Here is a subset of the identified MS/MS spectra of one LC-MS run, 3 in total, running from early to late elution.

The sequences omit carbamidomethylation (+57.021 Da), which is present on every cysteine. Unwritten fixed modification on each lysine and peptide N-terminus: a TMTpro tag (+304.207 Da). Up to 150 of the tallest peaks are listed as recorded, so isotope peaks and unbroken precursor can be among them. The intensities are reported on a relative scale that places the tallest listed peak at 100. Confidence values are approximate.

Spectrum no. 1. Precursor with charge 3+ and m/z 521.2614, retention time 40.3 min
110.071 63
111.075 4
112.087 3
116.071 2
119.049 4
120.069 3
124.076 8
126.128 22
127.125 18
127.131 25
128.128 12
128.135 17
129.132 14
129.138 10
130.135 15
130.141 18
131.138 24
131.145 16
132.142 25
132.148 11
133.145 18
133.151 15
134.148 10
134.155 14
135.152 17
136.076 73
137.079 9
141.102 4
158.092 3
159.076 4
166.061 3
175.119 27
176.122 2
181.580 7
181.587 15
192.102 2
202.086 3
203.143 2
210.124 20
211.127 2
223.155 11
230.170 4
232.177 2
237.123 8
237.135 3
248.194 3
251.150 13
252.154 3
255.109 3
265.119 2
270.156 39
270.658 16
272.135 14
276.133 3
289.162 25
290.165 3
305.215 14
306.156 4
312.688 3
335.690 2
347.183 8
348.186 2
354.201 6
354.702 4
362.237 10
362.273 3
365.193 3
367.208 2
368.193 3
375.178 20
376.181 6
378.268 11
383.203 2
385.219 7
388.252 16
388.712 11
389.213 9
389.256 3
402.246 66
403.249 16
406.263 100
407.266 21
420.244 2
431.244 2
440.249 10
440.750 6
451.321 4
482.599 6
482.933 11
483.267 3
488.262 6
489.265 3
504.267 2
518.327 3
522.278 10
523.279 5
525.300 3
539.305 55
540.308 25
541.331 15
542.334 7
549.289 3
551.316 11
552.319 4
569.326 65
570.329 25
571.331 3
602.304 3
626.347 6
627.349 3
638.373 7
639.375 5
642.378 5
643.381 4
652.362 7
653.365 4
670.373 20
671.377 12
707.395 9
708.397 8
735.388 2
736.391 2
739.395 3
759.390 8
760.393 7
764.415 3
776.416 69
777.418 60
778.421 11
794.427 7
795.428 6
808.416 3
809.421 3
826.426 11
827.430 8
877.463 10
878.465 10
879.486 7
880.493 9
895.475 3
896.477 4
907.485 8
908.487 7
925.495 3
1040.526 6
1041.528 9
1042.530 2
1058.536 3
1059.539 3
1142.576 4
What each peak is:
b1: 406.263
immonium Y: 136.076
y3: 402.246
b2: 569.326
immonium H: 110.071
y4: 539.305
y4++: 270.156
y1: 175.119
y2: 289.162
b2 isotope: 570.329
tag reporter: 132.142
tag reporter: 127.131
y4 isotope: 540.308
tag reporter: 131.138
tag reporter: 126.128
b1 isotope: 407.266
b3: 670.373
tag reporter: 133.145
tag reporter: 127.125
tag reporter: 130.141
tag reporter: 135.152
tag reporter: 128.135
y4++ isotope: 270.658
tag reporter: 131.145
y3 isotope: 403.249
a2: 541.331
tag reporter: 133.151
tag reporter: 130.135
y2-NH3: 272.135
tag reporter: 134.155
tag reporter: 129.132
cleaved tag: 305.215
internal-HL: 251.150
b3 isotope: 671.377
tag reporter: 128.128
a1: 378.268
tag reporter: 132.148
internal-HL-CO: 223.155
b2-H2O: 551.316
b5-H3PO4: 826.426
tag reporter: 134.148
tag reporter: 129.138
immonium Y isotope: 137.079
y6-H3PO4: 707.395
y6-H3PO4 isotope: 708.397
internal-YT-CO: 237.123
b5-H3PO4 isotope: 827.430
b3-H2O: 652.362
y3-NH3: 385.219
y5: 638.373
y7-H3PO4: 794.427
a2 isotope: 542.334
y6-H3PO4++: 354.201
y7-H3PO4 isotope: 795.428
a3: 642.378
y5 isotope: 639.375
immonium H isotope: 111.075
b2-H2O isotope: 552.319
b3-H2O isotope: 653.365
y6-H3PO4++ isotope: 354.702
a3 isotope: 643.381
b2 2nd isotope: 571.331
internal-VH: 237.135
immonium R-NH3: 112.087
b4-H2O: 739.395
internal-HLN: 365.193
y2 isotope: 290.165
y8-H3PO4: 895.475
internal-HL isotope: 252.154
y1-NH3: 158.092
b6-H3PO4: 925.495
y9-H3PO4: 1058.536
internal-YT: 265.119
y1 isotope: 176.122
Ranking:
1. TYTSS[Phospho]VHLNR (95%)
Molecular formula: C58[13C]7H106N17[15N]2O23P
Bond coverage: 8 of 9

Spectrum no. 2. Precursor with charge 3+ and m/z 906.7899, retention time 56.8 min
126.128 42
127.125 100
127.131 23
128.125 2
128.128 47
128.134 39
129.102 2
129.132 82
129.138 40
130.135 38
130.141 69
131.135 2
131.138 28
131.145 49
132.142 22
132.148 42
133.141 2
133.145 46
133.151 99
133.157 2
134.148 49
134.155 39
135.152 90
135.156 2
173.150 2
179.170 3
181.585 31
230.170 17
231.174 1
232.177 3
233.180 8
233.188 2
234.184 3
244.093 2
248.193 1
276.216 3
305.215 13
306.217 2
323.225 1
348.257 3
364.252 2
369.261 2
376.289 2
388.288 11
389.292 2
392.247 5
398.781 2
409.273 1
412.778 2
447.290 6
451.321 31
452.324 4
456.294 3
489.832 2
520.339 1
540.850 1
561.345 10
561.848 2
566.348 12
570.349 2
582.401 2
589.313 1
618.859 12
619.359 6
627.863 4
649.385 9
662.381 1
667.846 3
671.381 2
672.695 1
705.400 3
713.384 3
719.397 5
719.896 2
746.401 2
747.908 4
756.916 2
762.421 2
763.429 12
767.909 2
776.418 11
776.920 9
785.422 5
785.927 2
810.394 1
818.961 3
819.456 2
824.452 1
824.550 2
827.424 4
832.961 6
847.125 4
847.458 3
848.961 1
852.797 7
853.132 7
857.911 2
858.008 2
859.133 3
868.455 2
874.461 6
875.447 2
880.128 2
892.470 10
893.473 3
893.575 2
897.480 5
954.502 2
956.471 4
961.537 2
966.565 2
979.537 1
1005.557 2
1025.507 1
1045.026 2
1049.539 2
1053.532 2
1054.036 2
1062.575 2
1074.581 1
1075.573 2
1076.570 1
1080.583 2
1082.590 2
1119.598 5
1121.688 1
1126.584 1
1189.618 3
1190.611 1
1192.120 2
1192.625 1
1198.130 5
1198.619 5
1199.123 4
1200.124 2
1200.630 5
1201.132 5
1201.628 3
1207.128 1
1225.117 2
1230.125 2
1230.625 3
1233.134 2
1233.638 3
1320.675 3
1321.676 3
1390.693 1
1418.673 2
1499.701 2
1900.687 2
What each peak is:
tag reporter: 127.125
tag reporter: 133.151
tag reporter: 135.152
tag reporter: 129.132
tag reporter: 130.141
tag reporter: 134.148
tag reporter: 131.145
tag reporter: 128.128
tag reporter: 133.145
tag reporter: 126.128
tag reporter: 132.148
tag reporter: 129.138
tag reporter: 128.134
tag reporter: 134.155
tag reporter: 130.135
y1: 451.321
tag reporter: 131.138
tag reporter: 127.131
tag reporter: 132.142
cleaved tag: 305.215
y2: 566.348
b6-H3PO4++: 618.859
y4-CH4SO: 763.429
b10-H3PO4++: 776.418
y5-CH4SO: 892.470
b5-H3PO4++: 561.345
b10-H3PO4++ isotope: 776.920
y3-CH4SO: 649.385
b3-H3PO4++: 447.290
b11-H3PO4++: 832.961
b6-H3PO4++ isotope: 619.359
b12-H3PO4++: 897.480
y8-CH4SO: 1119.598
b1: 392.247
b8-H3PO4++: 719.397
y1 isotope: 452.324
y5: 956.471
b9-H3PO4++: 747.908
y4: 827.424
y5-CH4SO isotope: 893.473
y3: 713.384
y10-CH4SO: 1320.675
y9-CH4SO: 1233.638
b6++: 667.846
y10-CH4SO isotope: 1321.676
b2++: 412.778
y7-CH4SO: 1062.575
b5-H3PO4++ isotope: 561.848
y6-CH4SO: 1005.557
tag reporter: 128.125
b13-H3PO4++: 954.502
b3-H3PO4: 893.575
b2: 824.550
tag reporter: 135.156
tag reporter: 133.141
b8-H3PO4++ isotope: 719.896
a1: 364.252
tag reporter: 133.157
y11: 1499.701
tag reporter: 131.135
cleaved tag isotope: 306.217
b7-H3PO4++: 662.381
y4-NH3: 810.394
b5-H3PO4: 1121.688
y7: 1126.584
Ranking:
1. SKS[Phospho]LDDSNGGIENM[Oxidation]DK (99%)
Molecular formula: C91[13C]21H188N23[15N]6O43PS
Bond coverage: 10 of 15

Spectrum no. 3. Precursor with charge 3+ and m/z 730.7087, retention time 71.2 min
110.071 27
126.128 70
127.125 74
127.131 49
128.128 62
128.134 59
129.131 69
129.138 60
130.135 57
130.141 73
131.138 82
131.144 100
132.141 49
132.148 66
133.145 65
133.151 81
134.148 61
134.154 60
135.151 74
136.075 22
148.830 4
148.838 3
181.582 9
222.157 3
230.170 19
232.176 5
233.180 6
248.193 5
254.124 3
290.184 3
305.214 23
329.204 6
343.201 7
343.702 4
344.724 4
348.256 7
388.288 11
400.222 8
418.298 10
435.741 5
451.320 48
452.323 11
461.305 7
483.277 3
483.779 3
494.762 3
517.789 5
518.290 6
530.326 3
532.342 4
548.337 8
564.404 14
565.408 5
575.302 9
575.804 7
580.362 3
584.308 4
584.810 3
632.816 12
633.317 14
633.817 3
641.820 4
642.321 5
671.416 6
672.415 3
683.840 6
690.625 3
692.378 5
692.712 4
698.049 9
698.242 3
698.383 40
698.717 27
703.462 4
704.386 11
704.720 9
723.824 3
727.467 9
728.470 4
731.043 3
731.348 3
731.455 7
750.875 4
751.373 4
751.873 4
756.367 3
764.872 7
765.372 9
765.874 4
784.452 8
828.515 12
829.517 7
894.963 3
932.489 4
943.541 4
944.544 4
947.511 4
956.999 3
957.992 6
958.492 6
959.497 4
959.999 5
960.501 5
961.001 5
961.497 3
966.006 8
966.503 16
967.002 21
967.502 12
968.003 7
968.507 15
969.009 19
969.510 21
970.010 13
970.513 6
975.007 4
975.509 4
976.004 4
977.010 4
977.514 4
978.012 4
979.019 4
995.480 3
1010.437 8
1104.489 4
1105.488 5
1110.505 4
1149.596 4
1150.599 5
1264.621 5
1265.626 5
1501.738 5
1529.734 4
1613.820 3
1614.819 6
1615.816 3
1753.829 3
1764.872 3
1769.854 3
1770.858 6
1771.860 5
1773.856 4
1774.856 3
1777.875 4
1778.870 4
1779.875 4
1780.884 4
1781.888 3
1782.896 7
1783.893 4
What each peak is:
tag reporter: 131.144
tag reporter: 131.138
tag reporter: 133.151
tag reporter: 135.151
tag reporter: 127.125
tag reporter: 130.141
tag reporter: 126.128
tag reporter: 129.131
tag reporter: 132.148
tag reporter: 133.145
tag reporter: 128.128
tag reporter: 134.148
tag reporter: 134.154
tag reporter: 129.138
tag reporter: 128.134
tag reporter: 130.135
tag reporter: 127.131
tag reporter: 132.141
y1: 451.320
cleaved tag: 305.214
immonium Y: 136.075
y2: 564.404
b8-H3PO4++ isotope: 633.317
b8-H3PO4++: 632.816
y4: 828.515
y1 isotope: 452.323
b1: 418.298
parent-H3PO4+++: 698.049
b10-H3PO4++ isotope: 765.372
y3: 727.467
b7-H3PO4++: 575.302
y4 isotope: 829.517
b7-H3PO4++ isotope: 575.804
b10-H3PO4++: 764.872
b3-NH3: 671.416
b6-H3PO4++ isotope: 518.290
b8-H3PO4: 1264.621
b8-H3PO4 isotope: 1265.626
b6-H3PO4++: 517.789
y2 isotope: 565.408
y5: 943.541
b3++: 344.724
b10-H3PO4++ 2nd isotope: 765.874
y5 isotope: 944.544
y3 isotope: 728.470
b7-H3PO4: 1149.596
b2: 532.342
b8-H3PO4++ 2nd isotope: 633.817
b3-NH3 isotope: 672.415
b5++: 483.277
b5++ isotope: 483.779
Ranking:
1. INRYNS[Phospho]DDTYIK (99%)
Molecular formula: C81[13C]14H151N20[15N]4O32P
Bond coverage: 9 of 11

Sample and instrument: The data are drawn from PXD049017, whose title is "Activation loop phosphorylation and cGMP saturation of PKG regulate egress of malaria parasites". The material is from Plasmodium falciparum 3D7. Recorded for this sample: strain: 3D7; material: schizonts; treatment: compound 2 for 2 h then washout for 15 min; extract: phosphopeptides (SMOAC TiO2 and Fe-NTA), high pH reversed-phase fraction; tmt mix: PKG-GFP control, pkg T695A and pkg T695E lines (rapamycin treated), 3 biological x 2 technical replicates; fraction: 4. The sample was digested using trypsin. These are HCD spectra acquired on Orbitrap Eclipse.